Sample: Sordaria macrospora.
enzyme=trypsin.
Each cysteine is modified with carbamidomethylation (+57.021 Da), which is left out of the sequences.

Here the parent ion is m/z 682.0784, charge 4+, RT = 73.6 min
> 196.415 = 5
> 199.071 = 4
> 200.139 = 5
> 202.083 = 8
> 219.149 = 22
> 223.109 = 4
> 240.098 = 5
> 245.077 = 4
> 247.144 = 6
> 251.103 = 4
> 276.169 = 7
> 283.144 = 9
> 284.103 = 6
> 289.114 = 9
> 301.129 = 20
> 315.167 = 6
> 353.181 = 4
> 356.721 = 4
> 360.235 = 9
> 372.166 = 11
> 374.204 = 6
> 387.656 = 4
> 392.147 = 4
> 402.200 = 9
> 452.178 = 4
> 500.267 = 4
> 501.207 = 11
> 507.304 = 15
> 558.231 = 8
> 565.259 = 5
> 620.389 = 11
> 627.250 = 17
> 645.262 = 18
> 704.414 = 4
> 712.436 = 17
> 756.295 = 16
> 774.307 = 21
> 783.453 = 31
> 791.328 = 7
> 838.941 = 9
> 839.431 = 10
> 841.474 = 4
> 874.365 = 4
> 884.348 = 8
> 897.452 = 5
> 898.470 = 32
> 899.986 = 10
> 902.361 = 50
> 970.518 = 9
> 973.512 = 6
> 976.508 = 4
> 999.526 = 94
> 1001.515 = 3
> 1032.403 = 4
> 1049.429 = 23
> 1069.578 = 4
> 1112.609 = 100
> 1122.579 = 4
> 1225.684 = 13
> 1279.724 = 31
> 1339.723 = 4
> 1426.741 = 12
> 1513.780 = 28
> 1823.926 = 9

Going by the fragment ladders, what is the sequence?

The precursor m/z of 682.0784 at charge 4+ translates to a neutral mass of 2724.284 Da.

We read the y series from the C-terminus, starting from water plus a proton (19.018):
y(n) 360.235: +341.217 = a gap that this step does not resolve
y(n) 507.304: +147.069 = F
y(n) 620.389: +113.085 = L/I
y(n) 783.453: +163.064 = Y
y(n) 898.470: +115.017 = D
y(n) 999.526: +101.056 = T
y(n) 1112.609: +113.083 = L/I
y(n) 1225.684: +113.075 = L/I
y(n) 1339.723: +114.039 = N
y(n) 1513.780: +174.057 = a mass that would fit S + S
y(n) 1823.926: +310.146 = tentatively F + Y, order unknown
End of the y ladder to MH+: 901.37 = a gap that this step does not resolve

b ladder from the N-terminus, baseline proton = 1.007:
b2 301.129: +300.122 = tentatively H + Y, or N + W, order unknown
b3 372.166: +71.037 = A
b4 501.207: +129.041 = E
b5 558.231: +57.024 = G
b6 645.262: +87.031 = S
b7 774.307: +129.045 = E
b8 902.361: +128.054 = Q
b9 1049.429: +147.068 = F

From b 1049.429, y 1513.780 and the neutral mass: 163.09 = Y

These steps get as far as [300.122 Da]AEGSEQFY[174.057 Da]NLLTDYLF[341.217 Da], leaving the gaps open. Leu and Ile weigh the same, so both are written L.

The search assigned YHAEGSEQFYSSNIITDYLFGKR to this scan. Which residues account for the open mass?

The gap of 300.122 is YH, calculated 300.122.
The gap of 174.057 is SS, calculated 174.064.
The gap of 341.217 is GKR, calculated 341.218.
Calculated mass 2724.282 Da; observed 2724.284 Da.

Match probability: 0.99
Fragment matches:
- 202.083: internal SN
- 223.109: internal YS-CO
- 251.103: internal YS
- 289.114: internal SSN
- 301.129: b2
- 315.167: internal SNI
- 360.235: y3
- 372.166: b3
- 387.656: b7 2+
- 402.200: internal SSNI
- 452.178: internal YSSN
- 500.267: y8 2+
- 501.207: b4
- 507.304: y4
- 558.231: b5
- 620.389: y5
- 627.250: b6-H2O
- 645.262: b6
- 756.295: b7-H2O
- 774.307: b7
- 783.453: y6
- 838.941: y14 2+
- 874.365: a8
- 884.348: b8-H2O
- 898.470: y7
- 902.361: b8
- 976.508: y16 2+
- 999.526: y8
- 1032.403: b9-NH3
- 1049.429: b9
- 1112.609: y9
- 1225.684: y10
- 1339.723: y11
- 1513.780: y13
- 1823.926: y15
Likely also present: VFDEFKPLVEEPQNLIK (3+), giving b2 247.144, y6 712.436, y7 841.474, y8 970.518, y11 1279.724